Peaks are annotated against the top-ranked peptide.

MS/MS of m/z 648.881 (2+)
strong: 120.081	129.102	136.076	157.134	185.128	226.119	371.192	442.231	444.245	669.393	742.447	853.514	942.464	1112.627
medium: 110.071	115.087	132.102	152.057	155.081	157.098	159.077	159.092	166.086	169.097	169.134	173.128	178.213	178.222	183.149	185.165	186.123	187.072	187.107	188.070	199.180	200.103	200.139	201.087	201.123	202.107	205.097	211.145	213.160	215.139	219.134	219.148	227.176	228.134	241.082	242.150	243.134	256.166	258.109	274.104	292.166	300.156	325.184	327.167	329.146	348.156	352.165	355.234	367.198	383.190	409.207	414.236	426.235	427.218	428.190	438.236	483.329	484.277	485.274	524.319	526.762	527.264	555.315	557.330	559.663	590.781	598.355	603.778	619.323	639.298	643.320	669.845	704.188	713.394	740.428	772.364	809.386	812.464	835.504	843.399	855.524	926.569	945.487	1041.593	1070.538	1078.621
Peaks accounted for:
219.13	y2
444.25	y4
557.33	y5
742.45	y7
855.52	y8
926.57	y9
1041.59	y10
1112.63	y11
185.13	b2
256.17	b3
371.19	b4
442.23	b5
555.32	b6
740.43	b8
853.51	b9
1078.62	b11
201.12	y2-H2O
426.24	y4-H2O
427.22	y4-NH3
835.50	b9-H2O
157.13	a2
414.24	a5
242.15	internal ALG
258.11	internal ADA
300.16	internal IAD
327.17	internal PQT
Ranked matches: {"AIADALGKIPQTV": 0.99}
Modified residues: none | Theoretical neutral mass: 1295.7449 Da | Matched intensity: 42% | Bond coverage: 8 of 12 | Order taken from the database: A1-I2, G7-K8, P10-Q11, T12-V13

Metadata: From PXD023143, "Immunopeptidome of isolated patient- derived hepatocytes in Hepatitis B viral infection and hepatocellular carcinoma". Sample from Homo sapiens. Conditions of this sample: extract: HLA-I bound peptides (immunoprecipitation). Proteolytic digestion was not part of the sample preparation. Note that the data were acquired on Orbitrap Fusion Lumos with HCD fragmentation.